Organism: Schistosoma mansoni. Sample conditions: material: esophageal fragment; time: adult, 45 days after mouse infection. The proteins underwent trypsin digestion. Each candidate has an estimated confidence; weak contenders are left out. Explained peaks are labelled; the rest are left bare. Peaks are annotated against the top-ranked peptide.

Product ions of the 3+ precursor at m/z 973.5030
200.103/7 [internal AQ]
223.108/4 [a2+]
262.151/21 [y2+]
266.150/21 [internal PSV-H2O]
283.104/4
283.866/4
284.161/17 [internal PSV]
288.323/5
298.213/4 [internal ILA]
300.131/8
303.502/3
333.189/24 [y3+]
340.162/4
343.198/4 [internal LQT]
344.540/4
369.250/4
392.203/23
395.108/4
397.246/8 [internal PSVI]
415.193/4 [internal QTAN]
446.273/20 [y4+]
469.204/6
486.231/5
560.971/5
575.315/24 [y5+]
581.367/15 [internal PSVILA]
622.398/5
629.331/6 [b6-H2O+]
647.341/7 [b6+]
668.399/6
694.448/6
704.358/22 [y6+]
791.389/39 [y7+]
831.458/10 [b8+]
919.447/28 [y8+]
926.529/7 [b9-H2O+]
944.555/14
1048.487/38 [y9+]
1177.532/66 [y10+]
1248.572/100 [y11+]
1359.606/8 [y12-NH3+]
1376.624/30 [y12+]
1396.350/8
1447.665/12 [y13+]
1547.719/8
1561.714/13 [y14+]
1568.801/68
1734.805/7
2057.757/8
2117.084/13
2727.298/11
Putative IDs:
1) YSPSVILALLQTANAQAEEQSEELASR | 0.90
Modified residues: none
Theoretical neutral mass: 2917.4669 Da
Bond coverage: 15 of 26
Protein's organism: Schistosoma mansoni